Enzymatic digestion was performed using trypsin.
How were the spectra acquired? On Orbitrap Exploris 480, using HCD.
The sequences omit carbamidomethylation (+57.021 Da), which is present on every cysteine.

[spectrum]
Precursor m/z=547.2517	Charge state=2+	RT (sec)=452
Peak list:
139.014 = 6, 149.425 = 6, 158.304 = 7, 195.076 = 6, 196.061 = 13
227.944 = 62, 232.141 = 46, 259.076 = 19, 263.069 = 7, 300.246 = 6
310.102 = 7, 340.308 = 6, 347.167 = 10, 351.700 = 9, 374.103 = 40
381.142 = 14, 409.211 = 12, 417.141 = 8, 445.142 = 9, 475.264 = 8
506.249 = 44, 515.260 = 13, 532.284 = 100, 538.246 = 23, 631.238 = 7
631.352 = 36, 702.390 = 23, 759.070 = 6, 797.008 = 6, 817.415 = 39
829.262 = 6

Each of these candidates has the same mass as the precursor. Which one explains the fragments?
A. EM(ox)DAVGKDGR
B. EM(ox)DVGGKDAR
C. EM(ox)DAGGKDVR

A, which is EM(ox)DAVGKDGR. Matched fragment ions of the b and y series: 9 for A, 4 for B and 5 for C.

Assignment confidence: 99%
Explained peaks:
232.141 y2 +GR
347.167 y3 +D
475.264 y4 +K
532.284 y5 +G
631.352 y6 +V
702.390 y7 +A
351.700 y7^2+
817.415 y8 +D
409.211 y8^2+
515.260 y5-17
259.076 b2-18
374.103 b3-18
445.142 b4-18
538.246 parent-18^2+
263.069 int M(ox)D